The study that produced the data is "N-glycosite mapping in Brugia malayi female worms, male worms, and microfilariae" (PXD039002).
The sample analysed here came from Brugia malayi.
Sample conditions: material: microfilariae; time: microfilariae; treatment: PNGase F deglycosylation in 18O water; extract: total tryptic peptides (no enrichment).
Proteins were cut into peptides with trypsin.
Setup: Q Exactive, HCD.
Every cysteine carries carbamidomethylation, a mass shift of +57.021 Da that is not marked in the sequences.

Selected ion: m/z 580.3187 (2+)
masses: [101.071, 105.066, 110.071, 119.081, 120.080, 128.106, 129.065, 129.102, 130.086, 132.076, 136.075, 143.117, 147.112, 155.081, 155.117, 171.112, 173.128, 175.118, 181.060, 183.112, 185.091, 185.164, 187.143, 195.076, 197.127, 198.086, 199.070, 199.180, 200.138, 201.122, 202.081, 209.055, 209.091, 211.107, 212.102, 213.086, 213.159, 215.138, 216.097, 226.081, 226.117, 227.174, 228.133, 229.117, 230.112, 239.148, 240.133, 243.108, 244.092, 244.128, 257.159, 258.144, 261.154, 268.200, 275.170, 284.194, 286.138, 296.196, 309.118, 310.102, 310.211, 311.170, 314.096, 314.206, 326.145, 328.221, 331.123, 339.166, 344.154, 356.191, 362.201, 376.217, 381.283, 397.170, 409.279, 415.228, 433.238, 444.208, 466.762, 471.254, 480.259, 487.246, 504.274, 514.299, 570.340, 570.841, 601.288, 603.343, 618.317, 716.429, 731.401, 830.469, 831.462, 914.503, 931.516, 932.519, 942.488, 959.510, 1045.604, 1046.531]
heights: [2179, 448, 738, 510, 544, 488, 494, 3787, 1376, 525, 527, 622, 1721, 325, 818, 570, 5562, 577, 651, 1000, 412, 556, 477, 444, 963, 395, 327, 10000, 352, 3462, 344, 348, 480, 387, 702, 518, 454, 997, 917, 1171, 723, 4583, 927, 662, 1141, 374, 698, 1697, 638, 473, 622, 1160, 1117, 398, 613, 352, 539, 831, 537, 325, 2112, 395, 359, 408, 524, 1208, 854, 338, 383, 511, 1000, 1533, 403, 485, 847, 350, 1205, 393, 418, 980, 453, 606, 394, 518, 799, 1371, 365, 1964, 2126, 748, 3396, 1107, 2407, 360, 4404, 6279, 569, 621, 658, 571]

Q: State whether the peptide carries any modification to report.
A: No, none to report.

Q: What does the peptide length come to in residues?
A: It has 11 residues.

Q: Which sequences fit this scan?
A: LSQDLGLATNK (high)

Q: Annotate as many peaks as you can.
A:
147.112	y1
261.154	y2
362.201	y3
433.238	y4
603.343	y6
716.429	y7
959.510	y9
480.259	y9++
201.122	b2
444.208	b4
129.102	y1-H2O
130.086	y1-NH3
244.128	y2-NH3
415.228	y4-H2O
942.488	y9-NH3
471.254	y9-H2O++
183.112	b2-H2O
311.170	b3-H2O
173.128	a2
284.194	int(LGL)
286.138	int(DLG)
331.123	int(SQD)
101.071	immonium Q
Probably co-isolated: ILTVINQTQK, charge 2, m/z 579.35; its peaks: b2 227.174, y2 275.170, b3 328.221, y3 376.217, y4 504.274, y5 618.317, y6 731.401, y7 830.469, y8 931.516